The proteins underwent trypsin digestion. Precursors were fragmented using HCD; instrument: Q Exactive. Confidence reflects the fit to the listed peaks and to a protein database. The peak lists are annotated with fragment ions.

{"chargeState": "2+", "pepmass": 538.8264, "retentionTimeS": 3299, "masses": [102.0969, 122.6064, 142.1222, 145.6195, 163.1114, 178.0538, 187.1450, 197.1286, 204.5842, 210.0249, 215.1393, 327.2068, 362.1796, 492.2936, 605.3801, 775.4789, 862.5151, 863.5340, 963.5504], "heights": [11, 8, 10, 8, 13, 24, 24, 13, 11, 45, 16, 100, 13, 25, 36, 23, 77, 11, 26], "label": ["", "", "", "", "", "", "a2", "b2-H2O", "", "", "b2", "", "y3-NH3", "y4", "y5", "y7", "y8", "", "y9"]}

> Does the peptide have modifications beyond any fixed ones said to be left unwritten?
No, nothing to report.

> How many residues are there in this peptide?
Peptide length = 10 residues.

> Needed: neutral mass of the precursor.
From (m/z − 1.00728) × 2 we get 1075.638 Da.

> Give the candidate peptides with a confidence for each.
LTSGLLLFGR
Assignment confidence: 0.99